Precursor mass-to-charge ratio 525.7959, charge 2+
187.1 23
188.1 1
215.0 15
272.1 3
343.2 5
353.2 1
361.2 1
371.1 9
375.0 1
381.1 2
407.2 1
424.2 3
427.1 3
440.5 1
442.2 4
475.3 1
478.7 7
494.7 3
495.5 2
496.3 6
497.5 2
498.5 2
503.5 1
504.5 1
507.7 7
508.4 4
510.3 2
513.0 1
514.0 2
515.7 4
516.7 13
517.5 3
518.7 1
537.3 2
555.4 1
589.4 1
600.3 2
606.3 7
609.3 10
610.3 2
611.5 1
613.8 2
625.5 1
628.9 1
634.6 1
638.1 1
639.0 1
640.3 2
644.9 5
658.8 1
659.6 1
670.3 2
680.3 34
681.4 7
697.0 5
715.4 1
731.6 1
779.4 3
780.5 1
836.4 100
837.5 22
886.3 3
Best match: TIGVALDFSK - 99%
Mods: none
Molecular formula: C48H79N11O15
Monoisotopic mass: 1049.5757 Da
Mass error: +1.5 ppm
Explained intensity: 73%
Bonds covered: 5 of 9
Measured neutral mass: 1049.577 Da
Order taken from the database: T1-I2, D7-K10
Peaks accounted for:
187.1 23 a2
188.1 1 ?
215.0 15 b2
272.1 3 b3
343.2 5 a4
353.2 1 ?
361.2 1 ?
371.1 9 b4
375.0 1 ?
381.1 2 ?
407.2 1 ?
424.2 3 b5-H2O
427.1 3 ?
440.5 1 ?
442.2 4 b5
475.3 1 ?
478.7 7 ?
494.7 3 ?
495.5 2 ?
496.3 6 y4
497.5 2 ?
498.5 2 ?
503.5 1 ?
504.5 1 ?
507.7 7 ?
508.4 4 ?
510.3 2 ?
513.0 1 ?
514.0 2 ?
515.7 4 ?
516.7 13 prec-H2O++
517.5 3 ?
518.7 1 ?
537.3 2 b6-H2O
555.4 1 ?
589.4 1 ?
600.3 2 ?
606.3 7 ?
609.3 10 y5
610.3 2 y5 iso1
611.5 1 ?
613.8 2 ?
625.5 1 ?
628.9 1 ?
634.6 1 ?
638.1 1 ?
639.0 1 ?
640.3 2 ?
644.9 5 ?
658.8 1 ?
659.6 1 ?
670.3 2 ?
680.3 34 y6
681.4 7 y6 iso1
697.0 5 ?
715.4 1 ?
731.6 1 ?
779.4 3 y7
780.5 1 y7 iso1
836.4 100 y8
837.5 22 y8 iso1
886.3 3 ?

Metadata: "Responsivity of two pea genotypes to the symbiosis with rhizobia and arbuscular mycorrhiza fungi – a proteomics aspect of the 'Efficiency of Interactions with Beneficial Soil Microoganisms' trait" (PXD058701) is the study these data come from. Origin (species): Lathyrus oleraceus. Conditions of this sample: strain: k-3358 (low responsive); material: root; treatment: non-inoculated control; time: 4 weeks growth; medium: non-sterile soil. Digest: trypsin. Mass spectrometer: LTQ Orbitrap. Fragmentation method: CID. Fragment m/z values are accurate only to about 0.5.